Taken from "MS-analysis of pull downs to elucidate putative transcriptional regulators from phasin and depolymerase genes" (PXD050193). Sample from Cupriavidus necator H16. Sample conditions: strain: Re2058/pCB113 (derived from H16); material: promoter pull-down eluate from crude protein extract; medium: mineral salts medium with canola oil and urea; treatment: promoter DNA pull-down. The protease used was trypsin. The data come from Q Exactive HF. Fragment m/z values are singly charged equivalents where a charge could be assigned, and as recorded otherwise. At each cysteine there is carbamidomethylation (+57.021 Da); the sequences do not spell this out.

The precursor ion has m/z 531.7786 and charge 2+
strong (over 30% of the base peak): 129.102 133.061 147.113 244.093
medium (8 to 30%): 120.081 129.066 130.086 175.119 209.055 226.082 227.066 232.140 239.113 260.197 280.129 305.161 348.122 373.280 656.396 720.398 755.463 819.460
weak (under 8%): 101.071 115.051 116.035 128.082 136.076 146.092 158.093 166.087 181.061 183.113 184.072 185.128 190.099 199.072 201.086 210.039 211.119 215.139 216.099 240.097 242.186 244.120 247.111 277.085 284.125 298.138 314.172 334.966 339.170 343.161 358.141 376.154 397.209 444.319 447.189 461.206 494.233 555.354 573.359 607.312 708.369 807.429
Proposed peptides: {"DQVM(ox)EALLK": "99%"}
Calculated monoisotopic mass: 1061.5427 Da
Error: -0.0 ppm
Backbone bonds with an ion: 7 of 8
Protein match: Trigger factor (tig, Q0KBK5)
Organism: Cupriavidus necator
Observed mass: 1061.543 Da
Order not shown by the fragments: D1-Q2
Fragment ions:
147.11  y1 +K
260.20  y2 +L
373.28  y3 +L
444.32  y4 +A
573.36  y5 +E
720.40  y6 +M(ox)
819.46  y7 +V
244.09  b2 +DQ
343.16  b3 +V
129.10  y1-H2O
130.09  y1-NH3
242.19  y2-H2O
555.35  y5-H2O
656.40  y6-CH4SO
755.46  y7-CH4SO
226.08  b2-H2O
227.07  b2-NH3
216.10  a2
314.17  internal-EAL
348.12  internal-M(ox)EA
358.14  internal-VM(ox)E-H2O
376.15  internal-VM(ox)E
447.19  internal-VM(ox)EA
461.21  internal-M(ox)EAL
101.07  Q immonium